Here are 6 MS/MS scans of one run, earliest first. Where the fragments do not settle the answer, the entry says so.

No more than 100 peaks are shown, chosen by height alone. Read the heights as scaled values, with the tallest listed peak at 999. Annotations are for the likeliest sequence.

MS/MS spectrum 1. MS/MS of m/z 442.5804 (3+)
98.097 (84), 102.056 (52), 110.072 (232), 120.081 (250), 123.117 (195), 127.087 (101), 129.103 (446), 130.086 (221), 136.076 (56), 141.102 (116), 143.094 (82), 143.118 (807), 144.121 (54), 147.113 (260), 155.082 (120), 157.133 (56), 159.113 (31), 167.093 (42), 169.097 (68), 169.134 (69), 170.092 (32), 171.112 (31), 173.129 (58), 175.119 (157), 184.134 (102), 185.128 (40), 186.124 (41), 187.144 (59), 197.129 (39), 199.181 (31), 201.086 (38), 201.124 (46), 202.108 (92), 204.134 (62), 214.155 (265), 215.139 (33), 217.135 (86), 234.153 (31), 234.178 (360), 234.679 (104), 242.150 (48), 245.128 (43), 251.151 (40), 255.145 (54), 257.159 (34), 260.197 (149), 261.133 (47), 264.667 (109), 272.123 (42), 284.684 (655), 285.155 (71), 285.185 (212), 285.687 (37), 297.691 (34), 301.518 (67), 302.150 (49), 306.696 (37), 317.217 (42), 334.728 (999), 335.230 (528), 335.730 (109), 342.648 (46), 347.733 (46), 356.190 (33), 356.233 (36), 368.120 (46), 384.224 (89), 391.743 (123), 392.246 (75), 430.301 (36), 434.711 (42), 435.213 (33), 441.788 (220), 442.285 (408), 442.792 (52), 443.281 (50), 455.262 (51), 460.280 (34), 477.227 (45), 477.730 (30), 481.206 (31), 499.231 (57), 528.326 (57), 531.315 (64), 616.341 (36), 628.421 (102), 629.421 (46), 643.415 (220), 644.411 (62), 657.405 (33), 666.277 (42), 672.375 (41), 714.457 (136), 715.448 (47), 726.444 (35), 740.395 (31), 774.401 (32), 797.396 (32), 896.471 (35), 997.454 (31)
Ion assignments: H immonium at 110.072 | F immonium at 120.081 | y1-H2O at 129.103 | y1-NH3 at 130.086 | y1 at 147.113 | y3²⁺ at 187.144 | y2 at 260.197 | b5-NH3²⁺ at 285.155 | b8²⁺ at 477.227 | b8²⁺ isotope at 477.730 | y6 at 740.395
Matches:
#1 K[Carbamidomethyl]GPFVDDHLIK (doubtful, 20%)
#2 [Carbamidomethyl]-KGPFVDDHLIK (doubtful, 5%)
#3 KGPFVDDH[Carbamidomethyl]LIK (doubtful, 5%)
#4 something unlisted (leaning, 70%)
Same sequence; the site is what is uncertain.

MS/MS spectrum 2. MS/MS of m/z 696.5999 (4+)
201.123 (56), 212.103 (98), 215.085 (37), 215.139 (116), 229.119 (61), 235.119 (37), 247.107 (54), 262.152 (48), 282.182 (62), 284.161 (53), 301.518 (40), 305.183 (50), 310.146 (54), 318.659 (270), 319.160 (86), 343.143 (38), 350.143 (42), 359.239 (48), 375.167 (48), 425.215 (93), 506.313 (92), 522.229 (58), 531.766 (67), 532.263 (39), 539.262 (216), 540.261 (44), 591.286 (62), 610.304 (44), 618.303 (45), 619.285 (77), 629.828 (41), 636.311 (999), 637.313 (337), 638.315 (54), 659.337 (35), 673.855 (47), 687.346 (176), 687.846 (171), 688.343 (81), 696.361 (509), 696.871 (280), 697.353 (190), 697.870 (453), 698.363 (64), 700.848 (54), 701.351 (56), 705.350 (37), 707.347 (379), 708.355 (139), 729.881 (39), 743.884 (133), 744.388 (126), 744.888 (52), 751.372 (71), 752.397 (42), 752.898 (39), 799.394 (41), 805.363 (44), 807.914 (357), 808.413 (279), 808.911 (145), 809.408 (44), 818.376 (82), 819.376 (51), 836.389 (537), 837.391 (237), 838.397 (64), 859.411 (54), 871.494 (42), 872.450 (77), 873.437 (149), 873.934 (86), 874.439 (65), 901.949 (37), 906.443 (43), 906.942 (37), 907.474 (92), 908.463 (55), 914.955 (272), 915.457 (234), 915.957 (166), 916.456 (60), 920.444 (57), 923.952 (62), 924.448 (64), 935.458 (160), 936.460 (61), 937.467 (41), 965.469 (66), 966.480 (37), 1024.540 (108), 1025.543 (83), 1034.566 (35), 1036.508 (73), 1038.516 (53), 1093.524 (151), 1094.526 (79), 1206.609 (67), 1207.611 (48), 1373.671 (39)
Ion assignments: internal-TV at 201.123 | internal-PN at 212.103 | b2 at 215.139 | internal-DI at 229.119 | internal-HP at 235.119 | y2 at 262.152 | b3-H2O at 284.161 | y5-NH3²⁺ at 310.146 | y5²⁺ at 318.659 | y5²⁺ isotope at 319.160 | internal-PHD at 350.143 | internal-PNY at 375.167 | y3 at 425.215 | y4-NH3 at 522.229 | y4 at 539.262 | y4 isotope at 540.261 | internal-PHDIQ at 591.286 | y5-H2O at 618.303 | y5-NH3 at 619.285 | b12²⁺ at 629.828 | y5 at 636.311 | y5 isotope at 637.313 | y5 2nd isotope at 638.315 | b13²⁺ at 687.346 | b13²⁺ isotope at 687.846 | b13²⁺ 2nd isotope at 688.343 | y6 at 707.347 | y6 isotope at 708.355 | b14²⁺ at 743.884 | b14²⁺ isotope at 744.388 | b14²⁺ 2nd isotope at 744.888 | b15-NH3²⁺ at 799.394 | b15²⁺ at 807.914 | b15²⁺ isotope at 808.413 | b15²⁺ 2nd isotope at 808.911 | b15²⁺ 3rd isotope at 809.408 | y7-H2O at 818.376 | y7-H2O isotope at 819.376 | y7 at 836.389 | y7 isotope at 837.391 | y7 2nd isotope at 838.397 | b16²⁺ at 873.437 | b16²⁺ isotope at 873.934 | b16²⁺ 2nd isotope at 874.439 | b17-H2O²⁺ at 914.955 | b17-H2O²⁺ isotope at 915.457 | b17-H2O²⁺ 2nd isotope at 915.957 | b17-H2O²⁺ 3rd isotope at 916.456 | b17²⁺ at 923.952 | b17²⁺ isotope at 924.448 | y8 at 935.458 | y8 isotope at 936.460 | y8 2nd isotope at 937.467 | b10 at 1024.540 | b10 isotope at 1025.543 | y9 at 1036.508 | b13 at 1373.671
Matches:
#1 ITSAGLKESHPHDIQMTVEAPNYSR via the M+2 peak (confident, 99%)
Cleavages seen: 14 of 24; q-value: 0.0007; Source protein: Inosine-5'-monophosphate dehydrogenase (guaB, A0ABY6IA49); Protein positions: 474-498; Order not fixed by the main ion series: I1-T2, S3-H10, P11-H12, S24-R25

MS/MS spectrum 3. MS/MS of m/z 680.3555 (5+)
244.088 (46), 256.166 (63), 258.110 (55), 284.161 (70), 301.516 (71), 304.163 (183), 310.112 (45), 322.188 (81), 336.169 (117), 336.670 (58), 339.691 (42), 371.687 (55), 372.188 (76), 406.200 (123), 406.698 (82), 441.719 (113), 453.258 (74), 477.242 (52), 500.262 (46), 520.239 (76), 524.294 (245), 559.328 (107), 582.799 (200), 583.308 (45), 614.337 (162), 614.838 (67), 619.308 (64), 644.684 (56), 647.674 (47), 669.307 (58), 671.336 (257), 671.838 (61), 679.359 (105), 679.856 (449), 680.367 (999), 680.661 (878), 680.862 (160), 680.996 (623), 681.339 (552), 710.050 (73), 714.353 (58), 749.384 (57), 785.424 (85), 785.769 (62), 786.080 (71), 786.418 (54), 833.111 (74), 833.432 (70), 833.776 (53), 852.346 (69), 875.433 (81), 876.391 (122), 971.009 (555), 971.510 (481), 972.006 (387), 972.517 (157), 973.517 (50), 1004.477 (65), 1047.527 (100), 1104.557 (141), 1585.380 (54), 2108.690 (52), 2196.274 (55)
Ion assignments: internal-AAD at 258.110 | b7²⁺ at 336.169 | b7²⁺ isotope at 336.670 | b8²⁺ at 371.687 | b8²⁺ isotope at 372.188 | b9-H2O²⁺ at 406.200 | b9-H2O²⁺ isotope at 406.698 | b10-H2O²⁺ at 441.719 | b5 at 453.258 | b6 at 524.294 | y12²⁺ at 614.337 | y12²⁺ isotope at 614.838 | y19³⁺ at 647.674 | b7 at 671.336 | y23³⁺ at 785.424 | y19²⁺ at 971.009 | y19²⁺ isotope at 971.510 | y19²⁺ 2nd isotope at 972.006
Matches:
#1 RAPAGAM[Oxidation]ASAAADLGKPGPEAYVPGHGRPSLPGPR via the M+2 peak (tentative, 60%)
#2 something unlisted (tentative, 40%)

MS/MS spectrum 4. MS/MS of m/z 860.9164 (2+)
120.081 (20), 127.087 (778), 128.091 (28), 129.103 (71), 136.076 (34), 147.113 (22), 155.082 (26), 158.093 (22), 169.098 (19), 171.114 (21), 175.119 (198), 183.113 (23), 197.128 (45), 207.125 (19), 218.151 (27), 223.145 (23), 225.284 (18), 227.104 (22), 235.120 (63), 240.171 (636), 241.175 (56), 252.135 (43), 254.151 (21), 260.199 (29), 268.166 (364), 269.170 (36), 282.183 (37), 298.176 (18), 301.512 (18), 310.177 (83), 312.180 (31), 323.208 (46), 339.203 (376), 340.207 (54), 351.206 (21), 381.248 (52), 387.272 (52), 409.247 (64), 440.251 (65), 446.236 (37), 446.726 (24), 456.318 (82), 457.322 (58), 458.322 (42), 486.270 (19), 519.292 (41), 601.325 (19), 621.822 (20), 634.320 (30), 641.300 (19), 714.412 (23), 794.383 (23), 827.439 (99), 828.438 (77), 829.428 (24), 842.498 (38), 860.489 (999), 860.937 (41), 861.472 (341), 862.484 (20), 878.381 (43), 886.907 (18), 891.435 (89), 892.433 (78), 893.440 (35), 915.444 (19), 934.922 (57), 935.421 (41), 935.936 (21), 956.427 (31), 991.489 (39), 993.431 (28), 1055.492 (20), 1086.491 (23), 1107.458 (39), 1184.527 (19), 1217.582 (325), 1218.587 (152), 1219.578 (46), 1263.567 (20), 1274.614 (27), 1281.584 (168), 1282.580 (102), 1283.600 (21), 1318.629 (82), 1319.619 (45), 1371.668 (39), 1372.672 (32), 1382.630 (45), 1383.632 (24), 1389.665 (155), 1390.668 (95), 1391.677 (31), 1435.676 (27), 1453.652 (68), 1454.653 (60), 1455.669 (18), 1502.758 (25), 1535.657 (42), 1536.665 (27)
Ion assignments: a1 at 127.087 | a1 isotope at 128.091 | Y immonium at 136.076 | b1 at 155.082 | y1-NH3 at 158.093 | y1 at 175.119 | internal-PE at 227.104 | a2 at 240.171 | a2 isotope at 241.175 | b2 at 268.166 | b2 isotope at 269.170 | b3 at 339.203 | b3 isotope at 340.207 | b4 at 440.251 | y4-CH4SO at 486.270 | b5-H2O at 519.292 | y10²⁺ at 641.300 | y7 at 956.427 | y8-CH4SO at 991.489 | y8 at 1055.492 | y9 at 1184.527 | y10-CH4SO at 1217.582 | y10-CH4SO isotope at 1218.587 | y10-H2O at 1263.567 | y10 at 1281.584 | y10 isotope at 1282.580 | y11-CH4SO at 1318.629 | y11 at 1382.630 | y11 isotope at 1383.632 | y12-CH4SO at 1389.665 | y12-CH4SO isotope at 1390.668 | y12-CH4SO 2nd isotope at 1391.677 | y12 at 1453.652 | y12 isotope at 1454.653 | y12 2nd isotope at 1455.669 | y13-CH4SO at 1502.758
Matches:
#1 [Carbamidomethyl]-PIATPEVYNEM[Oxidation]LDR (fairly confident, 90%)
Cleavages seen: 8 of 13; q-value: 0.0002; Order not fixed by the main ion series: Y8-D13

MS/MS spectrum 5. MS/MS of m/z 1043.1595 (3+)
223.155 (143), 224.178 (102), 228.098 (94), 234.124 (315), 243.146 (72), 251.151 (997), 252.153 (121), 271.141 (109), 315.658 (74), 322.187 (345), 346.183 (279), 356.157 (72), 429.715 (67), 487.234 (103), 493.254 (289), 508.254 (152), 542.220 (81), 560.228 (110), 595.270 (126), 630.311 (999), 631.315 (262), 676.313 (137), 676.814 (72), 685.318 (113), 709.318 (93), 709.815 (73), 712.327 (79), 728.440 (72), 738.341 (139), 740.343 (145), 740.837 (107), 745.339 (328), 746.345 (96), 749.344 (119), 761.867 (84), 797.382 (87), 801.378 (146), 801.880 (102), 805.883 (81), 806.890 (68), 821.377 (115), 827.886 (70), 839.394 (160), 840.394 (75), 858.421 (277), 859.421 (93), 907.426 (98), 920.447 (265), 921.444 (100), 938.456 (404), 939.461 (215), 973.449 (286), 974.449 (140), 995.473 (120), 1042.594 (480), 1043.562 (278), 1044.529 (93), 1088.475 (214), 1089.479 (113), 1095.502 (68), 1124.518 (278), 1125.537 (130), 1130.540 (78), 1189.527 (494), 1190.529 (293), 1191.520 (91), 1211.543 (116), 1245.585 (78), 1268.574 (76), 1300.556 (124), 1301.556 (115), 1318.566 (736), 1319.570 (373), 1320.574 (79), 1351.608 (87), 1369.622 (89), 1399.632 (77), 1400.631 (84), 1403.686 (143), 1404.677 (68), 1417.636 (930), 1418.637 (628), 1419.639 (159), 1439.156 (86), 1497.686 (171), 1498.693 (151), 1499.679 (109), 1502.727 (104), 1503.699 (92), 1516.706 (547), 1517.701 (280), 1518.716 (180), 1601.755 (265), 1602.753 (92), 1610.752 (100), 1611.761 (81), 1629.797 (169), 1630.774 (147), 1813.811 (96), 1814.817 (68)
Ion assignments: a2 at 223.155 | b2 at 251.151 | b2 isotope at 252.153 | y5²⁺ at 315.658 | b3 at 322.187 | y3 at 346.183 | y7²⁺ at 429.715 | y8²⁺ at 487.234 | y4 at 493.254 | b5 at 508.254 | y10²⁺ at 595.270 | y5 at 630.311 | y5 isotope at 631.315 | b14-H2O²⁺ at 676.313 | b14-H2O²⁺ isotope at 676.814 | b14²⁺ at 685.318 | y12²⁺ at 709.318 | y12²⁺ isotope at 709.815 | b7 at 738.341 | b15-H2O²⁺ at 740.343 | y6 at 745.339 | y6 isotope at 746.345 | b15²⁺ at 749.344 | b16-NH3²⁺ at 797.382 | b16²⁺ at 805.883 | b8-H2O at 821.377 | b8 at 839.394 | b8 isotope at 840.394 | y7 at 858.421 | y7 isotope at 859.421 | b9-H2O at 920.447 | b9-H2O isotope at 921.444 | b9 at 938.456 | b9 isotope at 939.461 | y8 at 973.449 | y8 isotope at 974.449 | b10 at 995.473 | y9 at 1088.475 | y9 isotope at 1089.479 | b11 at 1124.518 | y10 at 1189.527 | y10 isotope at 1190.529 | b12 at 1211.543 | b13 at 1268.574 | y11-H2O at 1300.556 | y11-H2O isotope at 1301.556 | y11 at 1318.566 | y11 isotope at 1319.570 | y11 2nd isotope at 1320.574 | b14-H2O at 1351.608 | b14 at 1369.622 | y12-H2O at 1399.632 | y12-NH3 at 1400.631 | y12 at 1417.636 | y12 isotope at 1418.637 | y12 2nd isotope at 1419.639 | b15 at 1497.686 | b15 isotope at 1498.693 | y13 at 1516.706 | y13 isotope at 1517.701 | y13 2nd isotope at 1518.716 | b16 at 1610.752 | b16 isotope at 1611.761 | y14 at 1629.797
Matches:
#1 LHAGETETVGESGTQIVVETDDIDHFGNR via the M+1 peak (confident, 99%)
Cleavages seen: 23 of 28; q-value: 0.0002; Source protein: DNA-directed RNA polymerase subunit beta (rpoB, A0ABY6IC83); Protein positions: 334-362; Order not fixed by the main ion series: L1-H2, G4-E5, T6-E7, G27-R29

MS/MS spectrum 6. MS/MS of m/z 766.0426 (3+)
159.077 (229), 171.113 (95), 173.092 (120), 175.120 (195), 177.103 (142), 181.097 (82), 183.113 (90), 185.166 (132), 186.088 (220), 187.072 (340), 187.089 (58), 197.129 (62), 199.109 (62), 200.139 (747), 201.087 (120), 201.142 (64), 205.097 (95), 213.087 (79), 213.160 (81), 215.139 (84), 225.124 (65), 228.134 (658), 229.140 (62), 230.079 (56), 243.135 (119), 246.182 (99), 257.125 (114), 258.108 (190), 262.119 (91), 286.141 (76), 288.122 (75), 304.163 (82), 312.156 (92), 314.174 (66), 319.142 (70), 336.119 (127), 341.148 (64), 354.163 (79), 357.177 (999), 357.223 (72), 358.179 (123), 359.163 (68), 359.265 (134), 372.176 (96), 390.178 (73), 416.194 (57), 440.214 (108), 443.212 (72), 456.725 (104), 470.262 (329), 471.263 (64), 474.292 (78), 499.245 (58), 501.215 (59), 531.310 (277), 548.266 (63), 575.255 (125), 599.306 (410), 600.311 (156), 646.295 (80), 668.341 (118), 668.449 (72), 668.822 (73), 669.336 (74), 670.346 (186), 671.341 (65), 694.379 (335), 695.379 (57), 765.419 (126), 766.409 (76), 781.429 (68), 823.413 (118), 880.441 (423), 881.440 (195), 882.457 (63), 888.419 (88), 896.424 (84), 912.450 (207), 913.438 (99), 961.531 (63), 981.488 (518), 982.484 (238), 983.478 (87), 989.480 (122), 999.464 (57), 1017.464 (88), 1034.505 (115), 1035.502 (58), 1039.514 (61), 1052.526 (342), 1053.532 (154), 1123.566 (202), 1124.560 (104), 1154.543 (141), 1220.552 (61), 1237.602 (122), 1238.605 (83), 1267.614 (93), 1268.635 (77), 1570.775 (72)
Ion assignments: internal-TG at 159.077 | internal-AT at 173.092 | internal-GF-CO at 177.103 | internal-LV-CO at 185.166 | internal-GQ at 186.088 | internal-GE at 187.072 | internal-GQ isotope at 187.089 | a2 at 200.139 | internal-AE at 201.087 | a2 isotope at 201.142 | internal-GF at 205.097 | internal-LV at 213.160 | internal-EL-CO at 215.139 | internal-EL-H2O at 225.124 | b2 at 228.134 | b2 isotope at 229.140 | internal-EL at 243.135 | y2 at 246.182 | internal-AGQ at 257.125 | internal-EAG at 258.108 | internal-FN at 262.119 | internal-GDL at 286.141 | internal-AEL at 314.174 | internal-GFN at 319.142 | internal-YGD at 336.119 | internal-ELE-H2O at 354.163 | b3 at 357.177 | b3 isotope at 358.179 | y3 at 359.265 | internal-ELE at 372.176 | internal-GQGF at 390.178 | internal-AELE at 443.212 | b4 at 470.262 | b4 isotope at 471.263 | y4 at 474.292 | y5 at 531.310 | b5 at 599.306 | b5 isotope at 600.311 | b6 at 670.346 | y6 at 694.379 | y6 isotope at 695.379 | y7 at 823.413 | y8 at 880.441 | y8 isotope at 881.440 | b9 at 912.450 | y9 at 981.488 | y9 isotope at 982.484 | y9 2nd isotope at 983.478 | y10-H2O at 1034.505 | y10-H2O isotope at 1035.502 | y10 at 1052.526 | y10 isotope at 1053.532 | y11 at 1123.566 | y11 isotope at 1124.560 | y12 at 1237.602 | y12 isotope at 1238.605
Matches:
#1 [Carbamidomethyl]-VAELEAGQGFNAATGEYGDLVK (leaning, 75%)
#2 something unlisted (doubtful, 25%)

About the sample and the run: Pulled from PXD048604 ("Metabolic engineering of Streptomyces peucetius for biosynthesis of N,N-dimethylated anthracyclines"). The sample material stems from Streptomyces peucetius subsp. caesius. The protease here was trypsin. Tandem mass spectra were obtained on Q Exactive HF by means of HCD fragmentation.